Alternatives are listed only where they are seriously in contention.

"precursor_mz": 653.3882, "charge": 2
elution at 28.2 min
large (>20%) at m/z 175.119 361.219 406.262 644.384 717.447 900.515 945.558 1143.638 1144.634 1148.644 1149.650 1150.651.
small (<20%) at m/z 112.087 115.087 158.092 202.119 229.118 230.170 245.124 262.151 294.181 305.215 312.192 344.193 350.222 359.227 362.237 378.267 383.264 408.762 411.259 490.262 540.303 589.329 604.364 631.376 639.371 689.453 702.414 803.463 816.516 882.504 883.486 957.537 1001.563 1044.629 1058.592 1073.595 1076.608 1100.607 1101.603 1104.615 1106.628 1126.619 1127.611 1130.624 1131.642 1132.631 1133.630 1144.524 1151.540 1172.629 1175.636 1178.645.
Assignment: [TMTpro]-TPTLVEVSR [confident, 99%]
Modified residues: a TMTpro tag on the N-terminus; Elemental formula: C51[13C]7H101N13[15N]2O18; Calculated mass: 1304.7625 Da; Explained intensity: 44%; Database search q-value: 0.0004; Specificity: one end was not made by the enzyme
Fragment ions: y1 175.12 | y2 262.15 | y3 361.22 | y4 490.26 | y5 589.33 | y6 702.41 | y7 803.46 | y8 900.52 | b1 406.26 | b3 604.36 | b4 717.45 | b5 816.52 | b6 945.56 | b7 1044.63 | y1-NH3 158.09 | y2-NH3 245.12 | y3-NH3 344.19 | y8-H2O 882.50 | y8-NH3 883.49 | a1 378.27 | a4 689.45 | precursor-H2O++ 644.38 | internal PTL-H2O 294.18 | internal PTL 312.19 | internal PTLV 411.26 | internal PTLVE 540.30 | internal PTLVEV 639.37 | Imm-R-NH3 112.09 | cleaved tag 305.22

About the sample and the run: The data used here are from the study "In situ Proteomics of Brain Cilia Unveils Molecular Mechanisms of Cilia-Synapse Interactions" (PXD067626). Species of origin: Mus musculus. The sample: extract: streptavidin-enriched biotinylated proteins; fraction: fraction 5. enzyme=trypsin. Which fragmentation method? HCD.